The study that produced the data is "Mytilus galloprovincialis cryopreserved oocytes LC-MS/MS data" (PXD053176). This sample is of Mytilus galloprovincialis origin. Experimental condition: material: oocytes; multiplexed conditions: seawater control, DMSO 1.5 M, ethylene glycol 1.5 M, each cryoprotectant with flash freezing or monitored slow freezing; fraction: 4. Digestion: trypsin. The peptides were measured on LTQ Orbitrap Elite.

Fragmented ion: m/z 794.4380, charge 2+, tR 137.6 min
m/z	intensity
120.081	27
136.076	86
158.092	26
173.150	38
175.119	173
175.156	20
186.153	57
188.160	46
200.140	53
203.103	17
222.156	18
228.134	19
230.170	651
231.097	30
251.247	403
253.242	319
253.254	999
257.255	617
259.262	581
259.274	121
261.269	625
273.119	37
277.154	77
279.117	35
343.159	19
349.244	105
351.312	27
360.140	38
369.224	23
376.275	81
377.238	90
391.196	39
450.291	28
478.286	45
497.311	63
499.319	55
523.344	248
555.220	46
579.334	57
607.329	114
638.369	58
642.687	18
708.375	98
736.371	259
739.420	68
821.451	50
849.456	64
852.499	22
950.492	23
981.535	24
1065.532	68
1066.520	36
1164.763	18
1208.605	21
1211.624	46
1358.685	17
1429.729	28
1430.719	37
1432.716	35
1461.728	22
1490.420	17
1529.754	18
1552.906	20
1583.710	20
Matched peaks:
120.081 → imm(F)
230.170 → cleaved tag
349.244 → a(1)
376.275 → y(1)
377.238 → b(1)
450.291 → a(2)
478.286 → b(2)
523.344 → y(2)
579.334 → a(3)
607.329 → b(3)
638.369 → y(3)
708.375 → a(4)
736.371 → b(4)
739.420 → y(4)
849.456 → b(5)
852.499 → y(5)
950.492 → b(6)
981.535 → y(6)
1065.532 → b(7)
1211.624 → y(8)
Putative peptide: (+229.16)-FTEEITDFK(+229.16)
P(correct): 99%
Modified residues: a TMT 6/10/11-plex tag on the N-terminus and a TMT 6/10/11-plex tag on K9 | Molecular formula: C68[13C]8H116N12[15N]2O22 | Theoretical neutral mass: 1586.8598 Da | Cleavages seen: 8 of 8 | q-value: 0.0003 | Protein: Isoleucine--tRNA ligase, cytoplasmic (MGAL_10B019699, A0A8B6DZ60) | Position in protein: 359-367 | Observed mass: 1586.861 Da